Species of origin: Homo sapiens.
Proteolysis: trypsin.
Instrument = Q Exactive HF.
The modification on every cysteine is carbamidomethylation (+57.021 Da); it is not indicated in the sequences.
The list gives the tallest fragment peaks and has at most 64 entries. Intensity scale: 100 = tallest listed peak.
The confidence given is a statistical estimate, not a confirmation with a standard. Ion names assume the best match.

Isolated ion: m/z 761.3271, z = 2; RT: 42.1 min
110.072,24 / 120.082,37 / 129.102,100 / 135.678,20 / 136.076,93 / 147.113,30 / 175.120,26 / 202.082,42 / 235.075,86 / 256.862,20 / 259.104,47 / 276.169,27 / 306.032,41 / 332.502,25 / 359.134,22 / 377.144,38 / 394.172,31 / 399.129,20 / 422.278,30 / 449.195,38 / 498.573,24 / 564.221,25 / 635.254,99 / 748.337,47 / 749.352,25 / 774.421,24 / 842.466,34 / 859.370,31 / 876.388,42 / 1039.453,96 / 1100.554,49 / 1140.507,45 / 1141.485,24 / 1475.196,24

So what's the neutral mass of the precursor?
1520.640 Da, i.e. (m/z − 1.00728) × 2.

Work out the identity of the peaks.
ion	m/z
imm. F	120.082
imm. Y	136.076
y1+	175.120
b2+	235.075
y3+	449.195
y4+	564.221
y5+	635.254
y6+	748.337
y7-NH3+	859.370
y7+	876.388
y8+	1039.453
y9+	1140.507

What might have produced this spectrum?
M[Oxidation]SFTYQIADCNR (0.99)